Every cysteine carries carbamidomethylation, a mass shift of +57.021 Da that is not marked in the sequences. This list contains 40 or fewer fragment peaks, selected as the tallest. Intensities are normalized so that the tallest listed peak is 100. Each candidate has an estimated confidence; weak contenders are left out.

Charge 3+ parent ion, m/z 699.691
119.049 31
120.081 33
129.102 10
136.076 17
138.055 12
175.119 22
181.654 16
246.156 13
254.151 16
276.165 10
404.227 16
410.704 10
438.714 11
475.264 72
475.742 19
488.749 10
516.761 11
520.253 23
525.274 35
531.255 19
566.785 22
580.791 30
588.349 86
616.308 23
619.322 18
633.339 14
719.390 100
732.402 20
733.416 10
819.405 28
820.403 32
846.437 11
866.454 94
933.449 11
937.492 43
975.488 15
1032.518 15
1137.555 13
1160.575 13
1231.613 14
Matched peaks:
y1 +R 175.12
y2 +T 276.17
y3 +Q 404.23
y4 +A 475.26
y5 +I 588.35
y6 +M 719.39
y7 +F 866.45
y8 +A 937.49
b5 520.25
b6 +V 619.32
b7 +L 732.40
b10 +GGE 975.49
b11 +G 1032.52
b11²⁺ 516.76
b12 +Q 1160.58
b12²⁺ 580.79
b13 +A 1231.61
b13²⁺ 616.31
int PADHVL 633.34
imm. F 120.08
Peptide call: VPADHVLGGEGQAFMIAQTR (0.99)
Modified residues: none
Elemental formula: C91H145N27O28S
Theoretical neutral mass: 2096.0473 Da
Share of listed intensity explained: 66%
Backbone bonds with an ion: 13 of 19
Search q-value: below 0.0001
Species: Mycobacterium tuberculosis
Neutral mass: 2096.051 Da
Residues the ladder does not order: V1-H5, G8-E10

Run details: organism=Mycobacterium tuberculosis H37Rv. Peptides were generated by digestion with trypsin. Tandem mass spectra were obtained on Orbitrap Eclipse.